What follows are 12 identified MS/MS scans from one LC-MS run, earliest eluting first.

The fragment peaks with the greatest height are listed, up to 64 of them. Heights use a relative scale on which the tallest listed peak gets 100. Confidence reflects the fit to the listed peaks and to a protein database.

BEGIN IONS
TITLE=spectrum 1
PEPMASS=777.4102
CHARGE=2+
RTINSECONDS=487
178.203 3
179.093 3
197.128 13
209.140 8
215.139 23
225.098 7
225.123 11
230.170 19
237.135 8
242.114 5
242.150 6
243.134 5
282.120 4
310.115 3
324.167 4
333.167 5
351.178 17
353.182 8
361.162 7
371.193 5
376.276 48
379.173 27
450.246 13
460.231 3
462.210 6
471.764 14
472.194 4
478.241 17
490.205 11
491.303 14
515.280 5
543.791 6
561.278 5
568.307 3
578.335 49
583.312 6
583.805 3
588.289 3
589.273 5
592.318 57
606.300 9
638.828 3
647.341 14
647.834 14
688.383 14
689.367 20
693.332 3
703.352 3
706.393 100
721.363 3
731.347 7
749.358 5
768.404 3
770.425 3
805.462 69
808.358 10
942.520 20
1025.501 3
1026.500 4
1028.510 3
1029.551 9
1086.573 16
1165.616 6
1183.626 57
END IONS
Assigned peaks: 376.276 y1, 491.303 y2, 578.335 y3, 706.393 y4, 805.462 y5, 942.520 y6, 471.764 y6^2+, 1029.551 y7, 515.280 y7^2+, 1086.573 y8, 543.791 y8^2+, 1183.626 y9, 592.318 y9^2+, 243.134 b2, 371.193 b3, 749.358 b7, 688.383 y4-H2O, 689.367 y4-NH3, 1165.616 y9-H2O, 583.312 y9-H2O^2+, 583.805 y9-NH3^2+, 647.341 y10-H2O^2+, 647.834 y10-NH3^2+, 225.123 b2-H2O, 353.182 b3-H2O, 731.347 b7-H2O, 215.139 a2, 721.363 a7, 768.404 precursor-H2O^2+, 209.140 HV-CO internal, 225.098 SH internal, 237.135 HV internal, 242.114 PGS internal, 242.150 LQ internal, 282.120 GSH internal, 324.167 SHV internal, 379.173 PGSH internal, 478.241 PGSHV internal, 606.300 PGSHVQ internal, 230.170 intact tag
Top hit: ELQPGSHVQSDK[+229.1629]
Assignment confidence: confident
Close rivals: nothing close
Calculated monoisotopic mass: 1552.8048 Da
Precursor mass error: +0.7 ppm
Residues the ladder does not order: E1-L2

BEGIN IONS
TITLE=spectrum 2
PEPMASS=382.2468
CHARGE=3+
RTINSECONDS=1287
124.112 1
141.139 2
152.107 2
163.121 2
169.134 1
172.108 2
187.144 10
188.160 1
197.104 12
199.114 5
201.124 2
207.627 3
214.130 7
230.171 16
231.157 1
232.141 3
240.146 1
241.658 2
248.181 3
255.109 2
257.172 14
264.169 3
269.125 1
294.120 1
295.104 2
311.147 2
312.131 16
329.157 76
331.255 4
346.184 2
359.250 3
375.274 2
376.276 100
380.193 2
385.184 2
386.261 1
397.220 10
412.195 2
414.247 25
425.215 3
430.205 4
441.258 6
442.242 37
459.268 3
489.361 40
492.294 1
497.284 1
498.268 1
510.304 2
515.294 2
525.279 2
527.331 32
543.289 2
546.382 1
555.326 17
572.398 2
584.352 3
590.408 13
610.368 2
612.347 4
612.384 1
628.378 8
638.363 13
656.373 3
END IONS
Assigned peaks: 376.276 y1, 489.361 y2, 590.408 y3, 214.130 b2, 329.157 b3, 442.242 b4, 555.326 b5, 656.373 b6, 359.250 y1-NH3, 572.398 y3-H2O, 197.104 b2-NH3, 311.147 b3-H2O, 312.131 b3-NH3, 425.215 b4-NH3, 638.363 b6-H2O, 414.247 a4, 527.331 a5, 628.378 a6, 230.171 intact tag
Top hit: GRDLLTLK[+229.1629]
Assignment confidence: confident
Close rivals: nothing close
Calculated monoisotopic mass: 1143.7178 Da
Precursor mass error: +0.6 ppm
Residues the ladder does not order: G1-R2

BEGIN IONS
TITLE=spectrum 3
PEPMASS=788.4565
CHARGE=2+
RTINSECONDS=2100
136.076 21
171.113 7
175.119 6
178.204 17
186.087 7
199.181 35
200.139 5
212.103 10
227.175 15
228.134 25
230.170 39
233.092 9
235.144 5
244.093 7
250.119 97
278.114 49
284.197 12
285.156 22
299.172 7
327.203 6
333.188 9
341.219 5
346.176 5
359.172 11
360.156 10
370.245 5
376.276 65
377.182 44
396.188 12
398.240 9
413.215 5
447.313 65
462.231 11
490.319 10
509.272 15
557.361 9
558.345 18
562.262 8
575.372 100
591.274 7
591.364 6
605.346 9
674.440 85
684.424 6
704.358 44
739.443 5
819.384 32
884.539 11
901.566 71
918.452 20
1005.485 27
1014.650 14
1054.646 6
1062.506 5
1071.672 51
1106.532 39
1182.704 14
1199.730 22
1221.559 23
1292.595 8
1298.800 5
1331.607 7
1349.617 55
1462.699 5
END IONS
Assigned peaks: 376.276 y1, 447.313 y2, 575.372 y3, 674.440 y4, 901.566 y6, 1014.650 y7, 1071.672 y8, 1199.730 y9, 1298.800 y10, 278.114 b2, 377.182 b3, 562.262 b5, 557.361 y3-H2O, 558.345 y3-NH3, 884.539 y6-NH3, 1054.646 y8-NH3, 1182.704 y9-NH3, 359.172 b3-H2O, 360.156 b3-NH3, 250.119 a2, 171.113 GI internal, 186.087 QG internal, 200.139 VQ-CO internal, 228.134 VQ internal, 285.156 VQG internal, 299.172 QGI internal, 327.203 NLV internal, 341.219 INL internal, 398.240 VQGI internal, 413.215 QGIN internal, 136.076 Imm-Y, 230.170 intact tag
Top hit: NYVQGINLVQAK[+229.1629]
Assignment confidence: confident
Close rivals: nothing close
Calculated monoisotopic mass: 1574.8983 Da
Precursor mass error: +0.1 ppm
Residues the ladder does not order: N1-Y2, N7-L8

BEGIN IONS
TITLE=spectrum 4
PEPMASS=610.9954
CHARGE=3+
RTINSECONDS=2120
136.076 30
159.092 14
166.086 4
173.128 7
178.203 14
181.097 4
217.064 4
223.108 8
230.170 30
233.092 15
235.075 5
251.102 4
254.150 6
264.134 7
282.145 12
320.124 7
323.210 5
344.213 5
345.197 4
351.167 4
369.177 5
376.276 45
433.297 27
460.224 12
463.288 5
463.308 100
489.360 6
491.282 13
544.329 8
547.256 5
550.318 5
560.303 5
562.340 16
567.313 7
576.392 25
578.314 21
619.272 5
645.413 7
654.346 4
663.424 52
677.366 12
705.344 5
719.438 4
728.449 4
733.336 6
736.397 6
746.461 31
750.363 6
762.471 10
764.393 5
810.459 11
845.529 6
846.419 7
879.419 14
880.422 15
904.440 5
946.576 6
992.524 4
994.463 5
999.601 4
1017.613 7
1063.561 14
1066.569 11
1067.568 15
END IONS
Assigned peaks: 376.276 y1, 463.308 y2, 576.392 y3, 663.424 y4, 810.459 y5, 251.102 b2, 750.363 b7, 645.413 y4-H2O, 323.210 y4-H2O^2+, 746.461 y5-CH4SO, 845.529 y6-CH4SO, 946.576 y7-CH4SO, 1017.613 y8-CH4SO, 233.092 b2-H2O, 320.124 b3-H2O, 619.272 b6-H2O, 904.440 b9-H2O, 223.108 a2, 217.064 M[+15.9949]S-H2O internal, 235.075 M[+15.9949]S internal, 136.076 Imm-Y, 230.170 intact tag
Top hit: YSSPTTIATVM[+15.9949]SLSK[+229.1629]
Assignment confidence: confident
Close rivals: nothing close
Calculated monoisotopic mass: 1829.9648 Da
Precursor mass error: -0.2 ppm
Residues the ladder does not order: Y1-S2, S3-I7, A8-V10

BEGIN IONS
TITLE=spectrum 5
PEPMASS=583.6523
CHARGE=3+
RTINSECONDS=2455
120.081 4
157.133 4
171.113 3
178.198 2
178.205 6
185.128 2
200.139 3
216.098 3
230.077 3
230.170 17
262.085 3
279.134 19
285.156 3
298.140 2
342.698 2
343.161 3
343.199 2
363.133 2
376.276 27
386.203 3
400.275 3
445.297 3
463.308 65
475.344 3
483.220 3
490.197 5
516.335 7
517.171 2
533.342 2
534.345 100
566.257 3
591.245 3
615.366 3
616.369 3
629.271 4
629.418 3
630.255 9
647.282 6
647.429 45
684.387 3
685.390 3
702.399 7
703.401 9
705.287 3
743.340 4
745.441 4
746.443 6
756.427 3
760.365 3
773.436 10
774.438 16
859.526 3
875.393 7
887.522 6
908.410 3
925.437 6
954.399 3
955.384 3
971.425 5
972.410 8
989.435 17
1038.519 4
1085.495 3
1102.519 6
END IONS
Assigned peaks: 376.276 y1, 463.308 y2, 534.345 y3, 647.429 y4, 171.113 b2, 285.156 b3, 386.203 b4, 647.282 b7, 760.365 b8, 875.393 b9, 989.435 b10, 1102.519 b11, 445.297 y2-H2O, 516.335 y3-H2O, 629.418 y4-H2O, 483.220 b6-NH3, 629.271 b7-H2O, 630.255 b7-NH3, 743.340 b8-NH3, 925.437 b10-CH4SO, 971.425 b10-H2O, 972.410 b10-NH3, 1038.519 b11-CH4SO, 1085.495 b11-NH3, 157.133 LA-CO internal, 185.128 LA internal, 216.098 NT internal, 230.077 DN internal, 262.085 GGM[+15.9949] internal, 343.161 LDN internal, 363.133 TGGM[+15.9949] internal, 490.197 M[+15.9949]LDN internal, 230.170 intact tag
Top hit: IGNTGGM[+15.9949]LDNILASK[+229.1629]
Assignment confidence: confident
Close rivals: nothing close
Calculated monoisotopic mass: 1747.9341 Da
Precursor mass error: +0.5 ppm
Residues the ladder does not order: I1-G2, G5-M7

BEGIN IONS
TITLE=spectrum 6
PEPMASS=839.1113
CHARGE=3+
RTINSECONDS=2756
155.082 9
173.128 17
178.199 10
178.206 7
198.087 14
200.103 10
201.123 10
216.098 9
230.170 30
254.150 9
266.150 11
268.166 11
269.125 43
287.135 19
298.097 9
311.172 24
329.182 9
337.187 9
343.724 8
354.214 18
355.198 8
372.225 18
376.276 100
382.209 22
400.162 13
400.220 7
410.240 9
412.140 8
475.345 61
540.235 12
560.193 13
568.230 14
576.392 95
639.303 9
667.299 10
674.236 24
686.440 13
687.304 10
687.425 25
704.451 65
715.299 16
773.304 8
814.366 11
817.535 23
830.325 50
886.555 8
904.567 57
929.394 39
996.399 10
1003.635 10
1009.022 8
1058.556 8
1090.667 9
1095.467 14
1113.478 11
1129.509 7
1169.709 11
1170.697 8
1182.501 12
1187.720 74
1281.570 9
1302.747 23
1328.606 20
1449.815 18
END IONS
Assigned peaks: 376.276 y1, 475.345 y2, 576.392 y3, 704.451 y4, 817.535 y5, 904.567 y6, 1003.635 y7, 1090.667 y8, 1187.720 y9, 1302.747 y10, 1449.815 y11, 1009.022 y16^2+, 1058.556 y17^2+, 200.103 b3, 287.135 b4, 400.220 b5, 1328.606 b13, 686.440 y4-H2O, 687.425 y4-NH3, 343.724 y4-H2O^2+, 886.555 y6-H2O, 1169.709 y9-H2O, 1170.697 y9-NH3, 269.125 b4-H2O, 382.209 b5-H2O, 372.225 a5, 173.128 SI-CO internal, 198.087 GAS-H2O internal, 201.123 SI internal, 216.098 GAS internal, 298.097 C[+57.0215]H internal, 311.172 SLQ-H2O internal, 329.182 SLQ internal, 400.162 HFD internal, 412.140 NC[+57.0215]H internal, 560.193 C[+57.0215]HFD internal, 230.170 intact tag
Top hit: AGASIVGVNC[+57.0215]HFDPSVSLQTVK[+229.1629]
Assignment confidence: confident
Close rivals: nothing close
Calculated monoisotopic mass: 2514.3103 Da
Precursor mass error: +0.7 ppm
Residues the ladder does not order: A1-A3, G7-H11

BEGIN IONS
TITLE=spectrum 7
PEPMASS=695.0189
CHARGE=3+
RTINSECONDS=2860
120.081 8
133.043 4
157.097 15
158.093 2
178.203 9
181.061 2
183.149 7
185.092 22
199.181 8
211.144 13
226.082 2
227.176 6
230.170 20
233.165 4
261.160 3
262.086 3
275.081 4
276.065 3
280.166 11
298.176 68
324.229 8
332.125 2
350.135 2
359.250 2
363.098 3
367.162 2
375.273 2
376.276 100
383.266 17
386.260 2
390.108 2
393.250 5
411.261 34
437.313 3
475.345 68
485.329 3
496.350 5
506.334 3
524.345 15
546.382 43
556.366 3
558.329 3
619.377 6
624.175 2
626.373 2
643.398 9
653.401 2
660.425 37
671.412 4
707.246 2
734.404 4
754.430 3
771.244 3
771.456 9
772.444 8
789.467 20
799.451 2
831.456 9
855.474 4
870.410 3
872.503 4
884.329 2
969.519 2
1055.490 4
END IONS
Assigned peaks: 376.276 y1, 475.345 y2, 546.382 y3, 660.425 y4, 789.467 y5, 185.092 b2, 298.176 b3, 411.261 b4, 524.345 b5, 671.412 b6, 359.250 y1-NH3, 643.398 y4-NH3, 771.456 y5-H2O, 772.444 y5-NH3, 872.503 y6-CH4SO, 280.166 b3-H2O, 393.250 b4-H2O, 506.334 b5-H2O, 653.401 b6-H2O, 157.097 a2, 383.266 a4, 496.350 a5, 183.149 PL-CO internal, 199.181 LI-CO internal, 211.144 PL internal, 227.176 LI internal, 233.165 IF-CO internal, 261.160 IF internal, 262.086 NM[+15.9949] internal, 275.081 C[+57.0215]N internal, 276.065 DC[+57.0215] internal, 324.229 PLI internal, 332.125 FSD-H2O internal, 350.135 FSD internal, 363.098 SDC[+57.0215] internal, 390.108 DC[+57.0215]N internal, 437.313 PLII internal, 120.081 Imm-F, 133.043 Imm-C(cam), 230.170 intact tag
Top hit: SPLIIFSDC[+57.0215]NM[+15.9949]ENAVK[+229.1629]
Assignment confidence: confident
Close rivals: nothing close
Calculated monoisotopic mass: 2082.0329 Da
Precursor mass error: +1.0 ppm
Residues the ladder does not order: S1-P2, S7-M11

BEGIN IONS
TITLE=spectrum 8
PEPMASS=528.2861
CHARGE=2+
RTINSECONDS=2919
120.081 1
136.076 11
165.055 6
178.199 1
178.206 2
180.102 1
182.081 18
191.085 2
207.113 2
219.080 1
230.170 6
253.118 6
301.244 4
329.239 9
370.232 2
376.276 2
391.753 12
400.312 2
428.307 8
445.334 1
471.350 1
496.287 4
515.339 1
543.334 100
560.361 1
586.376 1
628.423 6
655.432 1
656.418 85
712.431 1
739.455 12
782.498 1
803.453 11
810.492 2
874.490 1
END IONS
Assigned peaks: 182.081 y1, 253.118 y2, 329.239 b1, 428.307 b2, 543.334 b3, 656.418 b4, 803.453 b5, 874.490 b6, 739.455 b5-CH4SO, 810.492 b6-CH4SO, 301.244 a1, 400.312 a2, 515.339 a3, 628.423 a4, 496.287 precursor-CH4SO^2+, 191.085 M[+15.9949]A-CO internal, 219.080 M[+15.9949]A internal, 136.076 Imm-Y, 230.170 intact tag
Top hit: [+229.1629]-VVDLM[+15.9949]AY
Assignment confidence: confident
Close rivals: nothing close
Calculated monoisotopic mass: 1054.5572 Da
Precursor mass error: +0.4 ppm
Residues the ladder does not order: none

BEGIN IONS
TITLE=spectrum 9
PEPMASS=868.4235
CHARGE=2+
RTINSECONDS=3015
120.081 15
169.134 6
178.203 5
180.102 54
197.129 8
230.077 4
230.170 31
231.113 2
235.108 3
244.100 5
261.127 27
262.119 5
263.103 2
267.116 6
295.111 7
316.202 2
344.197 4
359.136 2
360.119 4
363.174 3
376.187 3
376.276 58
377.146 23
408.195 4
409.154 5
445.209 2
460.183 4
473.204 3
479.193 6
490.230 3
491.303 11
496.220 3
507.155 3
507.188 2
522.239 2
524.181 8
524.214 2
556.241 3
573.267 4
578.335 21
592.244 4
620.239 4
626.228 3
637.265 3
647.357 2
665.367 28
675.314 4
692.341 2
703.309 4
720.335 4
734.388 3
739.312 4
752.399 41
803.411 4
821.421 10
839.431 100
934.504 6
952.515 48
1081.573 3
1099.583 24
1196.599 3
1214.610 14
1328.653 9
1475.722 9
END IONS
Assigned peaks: 376.276 y1, 491.303 y2, 578.335 y3, 665.367 y4, 752.399 y5, 839.431 y6, 952.515 y7, 1099.583 y8, 1214.610 y9, 1328.653 y10, 1475.722 y11, 261.127 b2, 408.195 b3, 522.239 b4, 637.265 b5, 647.357 y4-H2O, 734.388 y5-H2O, 821.421 y6-H2O, 934.504 y7-H2O, 1081.573 y8-H2O, 1196.599 y9-H2O, 197.129 b2-CH4SO, 344.197 b3-CH4SO, 573.267 b5-CH4SO, 620.239 b5-NH3, 720.335 b6-CH4SO, 230.077 ND internal, 235.108 DF-CO internal, 262.119 FN internal, 263.103 DF internal, 267.116 M[+15.9949]F-CO internal, 295.111 M[+15.9949]F internal, 376.187 DFL internal, 377.146 FND internal, 409.154 M[+15.9949]FN internal, 490.230 NDFL internal, 524.181 M[+15.9949]FND internal, 524.214 FNDF internal, 120.081 Imm-F, 230.170 intact tag
Top hit: LM[+15.9949]FNDFLSSSSDK[+229.1629]
Assignment confidence: confident
Close rivals: nothing close
Calculated monoisotopic mass: 1734.8337 Da
Precursor mass error: -0.7 ppm
Residues the ladder does not order: L1-M2

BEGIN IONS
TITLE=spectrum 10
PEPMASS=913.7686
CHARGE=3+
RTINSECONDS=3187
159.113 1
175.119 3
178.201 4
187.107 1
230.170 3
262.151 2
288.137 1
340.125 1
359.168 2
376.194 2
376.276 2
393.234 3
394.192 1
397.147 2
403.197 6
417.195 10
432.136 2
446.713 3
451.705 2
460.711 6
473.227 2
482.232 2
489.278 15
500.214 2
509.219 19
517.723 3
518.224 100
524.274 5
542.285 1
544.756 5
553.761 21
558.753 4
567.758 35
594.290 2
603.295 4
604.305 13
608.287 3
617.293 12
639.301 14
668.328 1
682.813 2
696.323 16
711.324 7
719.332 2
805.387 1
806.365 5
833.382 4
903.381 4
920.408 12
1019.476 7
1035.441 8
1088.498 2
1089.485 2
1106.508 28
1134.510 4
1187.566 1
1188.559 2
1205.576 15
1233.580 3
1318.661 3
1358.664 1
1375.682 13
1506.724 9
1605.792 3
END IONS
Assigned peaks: 175.119 y1, 262.151 y2, 376.194 y3, 489.278 y4, 604.305 y5, 719.332 y6, 806.365 y7, 1019.476 y9, 1106.508 y10, 553.761 y10^2+, 1205.576 y11, 603.295 y11^2+, 1318.661 y12, 1375.682 y13, 1506.724 y14, 1605.792 y15, 393.234 b1, 524.274 b2, 639.301 b3, 696.323 b4, 833.382 b5, 417.195 b5^2+, 920.408 b6, 460.711 b6^2+, 1035.441 b7, 518.224 b7^2+, 1134.510 b8, 567.758 b8^2+, 1233.580 b9, 617.293 b9^2+, 682.813 b10^2+, 711.324 b11^2+, 359.168 y3-NH3, 1088.498 y10-H2O, 1089.485 y10-NH3, 544.756 y10-H2O^2+, 1187.566 y11-H2O, 1188.559 y11-NH3, 594.290 y11-H2O^2+, 1358.664 y13-NH3, 903.381 b6-NH3, 451.705 b6-H2O^2+, 509.219 b7-H2O^2+, 558.753 b8-H2O^2+, 608.287 b9-H2O^2+, 668.328 a4, 805.387 a5, 159.113 VS-CO internal, 187.107 VS internal, 288.137 VMG internal, 340.125 HSD internal, 397.147 N[+0.9840]GHS internal, 432.136 NSDD internal, 230.170 intact tag
Top hit: [+229.1629]-YMN[+0.9840]GHSDVVMGLVSVNSDDLNSR
Assignment confidence: confident
Close rivals: nothing close
Calculated monoisotopic mass: 2738.2843 Da
Precursor mass error: -0.1 ppm
Residues the ladder does not order: V15-N16

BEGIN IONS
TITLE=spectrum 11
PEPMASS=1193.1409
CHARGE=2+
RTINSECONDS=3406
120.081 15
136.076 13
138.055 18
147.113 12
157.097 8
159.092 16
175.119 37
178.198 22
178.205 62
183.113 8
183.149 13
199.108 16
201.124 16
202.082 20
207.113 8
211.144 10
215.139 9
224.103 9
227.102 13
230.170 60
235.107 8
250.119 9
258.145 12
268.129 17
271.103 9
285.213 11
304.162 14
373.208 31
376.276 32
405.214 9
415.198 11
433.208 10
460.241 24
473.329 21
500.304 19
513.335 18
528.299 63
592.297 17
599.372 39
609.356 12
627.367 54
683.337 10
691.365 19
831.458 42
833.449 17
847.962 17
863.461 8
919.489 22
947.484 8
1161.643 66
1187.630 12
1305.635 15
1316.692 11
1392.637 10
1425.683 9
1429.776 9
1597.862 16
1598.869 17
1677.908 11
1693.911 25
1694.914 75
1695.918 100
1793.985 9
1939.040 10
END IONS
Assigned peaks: 175.119 y1, 304.162 y2, 433.208 y3, 831.458 y7, 1187.630 y10, 1693.911 y15, 592.297 b4, 691.365 b5, 415.198 y3-H2O, 528.299 b4-CH4SO, 627.367 b5-CH4SO, 230.170 intact tag, 1694.914 y15 iso1, 1695.918 y15 iso2
Top hit: [+229.1629]-M[+15.9949]AGSVPPALQLQDLTALEER isolated at M+1
Assignment confidence: probable
Close rivals: [+229.1629]-M[+15.9949]AGSVPPALQ[+0.9840]LQDLTALEER - unlikely
A deamidated peptide is hard to tell from a heavier isotope of the unmodified one.
Calculated monoisotopic mass: 2383.2620 Da
Residues the ladder does not order: M1-S4, P6-Q10, L11-D13, L14-L17

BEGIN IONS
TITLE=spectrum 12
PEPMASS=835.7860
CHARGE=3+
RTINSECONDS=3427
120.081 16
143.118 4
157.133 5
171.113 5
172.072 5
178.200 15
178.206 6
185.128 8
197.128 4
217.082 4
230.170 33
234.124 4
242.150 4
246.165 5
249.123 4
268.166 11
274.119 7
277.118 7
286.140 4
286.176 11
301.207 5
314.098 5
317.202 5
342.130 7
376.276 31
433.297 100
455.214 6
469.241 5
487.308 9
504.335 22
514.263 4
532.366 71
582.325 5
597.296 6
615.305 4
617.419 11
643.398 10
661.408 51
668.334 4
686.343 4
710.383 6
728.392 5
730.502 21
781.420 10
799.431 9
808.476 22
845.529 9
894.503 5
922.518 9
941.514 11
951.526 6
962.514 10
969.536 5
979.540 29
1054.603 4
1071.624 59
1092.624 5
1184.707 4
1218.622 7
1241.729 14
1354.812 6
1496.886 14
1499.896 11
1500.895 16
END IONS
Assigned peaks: 376.276 y1, 433.297 y2, 532.366 y3, 661.408 y4, 808.476 y5, 922.518 y6, 979.540 y7, 1092.624 y8, 185.128 b2, 286.176 b3, 728.392 b8, 799.431 b9, 969.536 b11, 643.398 y4-H2O, 962.514 y7-NH3, 268.166 b3-H2O, 582.325 b7-H2O, 710.383 b8-H2O, 781.420 b9-H2O, 894.503 b10-H2O, 951.526 b11-H2O, 157.133 a2, 143.118 LG-CO internal, 171.113 LG internal, 172.072 GN internal, 217.082 SE internal, 242.150 ALG internal, 249.123 FE-CO internal, 277.118 FE internal, 286.140 GLD internal, 120.081 Imm-F, 230.170 intact tag
Top hit: LATLGGSQALGLDSEIGNFEVGK[+229.1629]
Assignment confidence: confident
Close rivals: nothing close
Calculated monoisotopic mass: 2504.3325 Da
Precursor mass error: +1.5 ppm
Residues the ladder does not order: L1-A2, L4-Q8, L10-G11, L12-E15

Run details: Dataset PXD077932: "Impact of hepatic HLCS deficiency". Organism of origin: Mus musculus. Study of how liver-specific loss of the biotin ligase Hlcs, which removes all biotin-dependent carboxylation, changes the liver proteome. Livers of 24 h fasted Hlcs floxed mice injected with eGFP (control) or iCre virus were pooled in one TMT 10-plex set and fractionated into 24 fractions. Conditions of this sample: run type: fraction series; material: liver; genotype: Hlcs floxed; time: 24 h fasted; tmt mix: eGFP-injected control and iCre-injected Hlcs liver knockout; fraction: 1. Proteins were proteolysed with trypsin. Acquired on Orbitrap Fusion Lumos with HCD.